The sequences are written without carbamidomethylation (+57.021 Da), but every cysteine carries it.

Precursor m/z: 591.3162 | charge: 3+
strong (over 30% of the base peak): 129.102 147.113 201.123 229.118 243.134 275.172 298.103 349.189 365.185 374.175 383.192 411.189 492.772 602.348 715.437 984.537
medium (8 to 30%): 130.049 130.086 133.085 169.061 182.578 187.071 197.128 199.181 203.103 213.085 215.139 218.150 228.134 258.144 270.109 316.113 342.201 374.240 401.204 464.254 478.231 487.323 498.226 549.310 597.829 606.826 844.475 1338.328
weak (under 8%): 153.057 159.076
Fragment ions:
147.113: y1
275.172: y2
374.240: y3
487.323: y4
602.348: y5
715.437: y6
844.475: y7
187.071: b2
316.113: b3
129.102: y1-H2O
130.086: y1-NH3
258.144: y2-NH3
984.537: y9-H2O
492.772: y9-H2O++
549.310: y10-H2O++
606.826: y11-H2O++
169.061: b2-H2O
298.103: b3-H2O
411.189: b4-H2O
159.076: a2
201.123: ID-CO internal
215.139: EI-CO internal
228.134: VQ internal
229.118: ID internal
243.134: EI internal
342.201: IID internal
401.204: LGTE internal
Sequences that fit:
- EGEIIDLGTELDIVQK	high, 99%
PTMs: none | Formula: C77H130N18O29 | Monoisotopic mass: 1770.9251 Da | Explained intensity: 68% | Bonds covered: 9 of 15 | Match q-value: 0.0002 | Taxon: Bacillus subtilis | Observed mass: 1770.927 Da

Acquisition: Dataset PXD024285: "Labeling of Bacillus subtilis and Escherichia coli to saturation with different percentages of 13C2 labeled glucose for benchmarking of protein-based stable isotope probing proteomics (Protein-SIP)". The study covers Escherichia coli and Bacillus subtilis subsp. subtilis 6051-HGW. Benchmark for protein-based stable isotope probing: Escherichia coli and Bacillus subtilis pure cultures were grown to saturation labeling with glucose in which 0 to 10% was replaced by single-carbon labeled 13C2 glucose (eight levels, triplicate cultures). Proteomes were measured to test algorithms estimating 13C content of peptides. Experimental condition: strain: ATCC 6051; material: cells; medium: Bacillus minimal medium with glucose; treatment: glucose-2-13C labeling; dose: 0% 13C2 glucose (natural abundance). Peptides were produced with trypsin as the protease. Note that the data were acquired on Q Exactive Plus with HCD fragmentation.